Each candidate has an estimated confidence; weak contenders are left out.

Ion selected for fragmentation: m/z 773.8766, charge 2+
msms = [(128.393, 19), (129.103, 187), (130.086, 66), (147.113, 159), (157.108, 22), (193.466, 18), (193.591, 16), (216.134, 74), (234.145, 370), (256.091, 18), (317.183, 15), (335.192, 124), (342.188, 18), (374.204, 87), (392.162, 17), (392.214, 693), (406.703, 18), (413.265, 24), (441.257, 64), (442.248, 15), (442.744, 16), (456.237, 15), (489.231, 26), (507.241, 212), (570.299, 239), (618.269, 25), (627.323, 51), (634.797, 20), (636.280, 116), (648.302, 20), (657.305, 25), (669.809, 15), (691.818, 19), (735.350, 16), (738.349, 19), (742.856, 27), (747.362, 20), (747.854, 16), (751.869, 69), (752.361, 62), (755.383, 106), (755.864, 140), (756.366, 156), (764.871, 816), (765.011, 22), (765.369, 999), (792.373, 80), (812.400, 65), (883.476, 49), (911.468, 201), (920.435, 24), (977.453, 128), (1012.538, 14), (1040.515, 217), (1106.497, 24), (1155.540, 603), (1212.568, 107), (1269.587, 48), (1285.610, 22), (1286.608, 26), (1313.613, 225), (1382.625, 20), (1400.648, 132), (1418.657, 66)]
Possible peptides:
1. RGQVEGQGVEDGTSK (confident)
Modifications: none
Chemical formula: C61H103N21O26
Calculated monoisotopic mass: 1545.7383 Da
Share of listed intensity explained: 89%
Cleavages seen: 12 of 14
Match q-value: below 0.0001
Measured neutral mass: 1545.739 Da
Ions assigned:
| m/z | ion |
|---|---|
| 765.37 | parent-NH3++ |
| 764.87 | parent-H2O++ |
| 392.21 | y4 |
| 1155.54 | b11 |
| 234.15 | y2 |
| 570.30 | b5 |
| 1313.61 | b13 |
| 1040.52 | b10 |
| 507.24 | y5 |
| 911.47 | b9 |
| 129.10 | y1-H2O |
| 147.11 | y1 |
| 1400.65 | b14 |
| 977.45 | y10 |
| 335.19 | y3 |
| 636.28 | y6 |
| 1212.57 | b12 |
| 755.38 | b7 |
| 374.20 | y4-H2O |
| 792.37 | y8 |
| 216.13 | y2-H2O |
| 130.09 | y1-NH3 |
| 812.40 | b8 |
| 441.26 | b4 |
| 627.32 | b6 |
| 883.48 | a9 |
| 1286.61 | a13 13C |
| 489.23 | y10++ |
| 618.27 | y6-H2O |
| 657.31 | b13++ |
| 920.44 | y9 |
| 1106.50 | y11 |
| 413.27 | a4 |
| 1285.61 | a13 |
| 648.30 | b13-H2O++ |
| 1382.63 | b14-H2O |
| 691.82 | b14-H2O++ |
| 738.35 | b7-NH3 |
| 342.19 | b3 |
| 406.70 | b8++ |
| 735.35 | y7 |
| 456.24 | b9++ |
| 317.18 | y3-H2O |

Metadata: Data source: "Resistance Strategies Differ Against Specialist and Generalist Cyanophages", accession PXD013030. Recorded for this sample: organism: Synechococcus; treatment: cyanophage infection. The proteins underwent trypsin digestion. Instrument: Q Exactive, HCD.